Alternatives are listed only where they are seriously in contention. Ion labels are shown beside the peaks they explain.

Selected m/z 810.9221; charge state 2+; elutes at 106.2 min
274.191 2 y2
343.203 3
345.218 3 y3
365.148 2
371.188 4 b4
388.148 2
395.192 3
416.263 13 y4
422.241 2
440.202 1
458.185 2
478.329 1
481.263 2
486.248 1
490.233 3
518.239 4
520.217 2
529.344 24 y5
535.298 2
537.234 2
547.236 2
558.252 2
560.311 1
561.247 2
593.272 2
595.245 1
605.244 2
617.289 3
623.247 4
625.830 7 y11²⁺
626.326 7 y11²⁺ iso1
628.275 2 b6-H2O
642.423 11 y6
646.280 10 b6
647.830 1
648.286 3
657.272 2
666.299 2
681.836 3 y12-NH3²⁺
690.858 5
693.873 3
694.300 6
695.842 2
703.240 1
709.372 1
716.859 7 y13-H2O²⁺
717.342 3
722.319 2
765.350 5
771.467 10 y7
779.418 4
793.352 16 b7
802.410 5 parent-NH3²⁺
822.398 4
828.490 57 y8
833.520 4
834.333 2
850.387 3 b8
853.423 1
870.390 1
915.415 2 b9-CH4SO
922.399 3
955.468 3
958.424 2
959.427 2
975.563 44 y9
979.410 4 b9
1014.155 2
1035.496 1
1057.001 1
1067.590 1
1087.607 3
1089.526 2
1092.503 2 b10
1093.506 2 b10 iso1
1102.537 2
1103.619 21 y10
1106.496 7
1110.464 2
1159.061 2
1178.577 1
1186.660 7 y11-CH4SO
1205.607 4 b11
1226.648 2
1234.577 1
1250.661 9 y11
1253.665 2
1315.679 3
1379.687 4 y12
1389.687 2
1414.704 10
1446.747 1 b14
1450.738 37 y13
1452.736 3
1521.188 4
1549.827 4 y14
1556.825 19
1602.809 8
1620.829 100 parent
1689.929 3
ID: AVAEM(ox)QFGELLAAVR
How sure: 99%
Modifications: oxidation on M5
Elemental formula: C71H117N19O22S
Share of listed intensity explained: 69%
Backbone bonds with an ion: 14 of 14
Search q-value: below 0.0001
From protein: Tripartite motif-containing protein 16 (TRIM16, O95361)
Protein positions: 213-227
Protein's organism: Homo sapiens
Neutral mass: 1619.830 Da
Residues whose order the peaks leave open: none

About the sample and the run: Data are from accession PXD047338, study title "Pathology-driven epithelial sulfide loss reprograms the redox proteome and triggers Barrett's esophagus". Organism: Homo sapiens. Recorded for this sample: material: esophageal biopsy. Protease for the digest: trypsin. The data come from timsTOF Pro 2.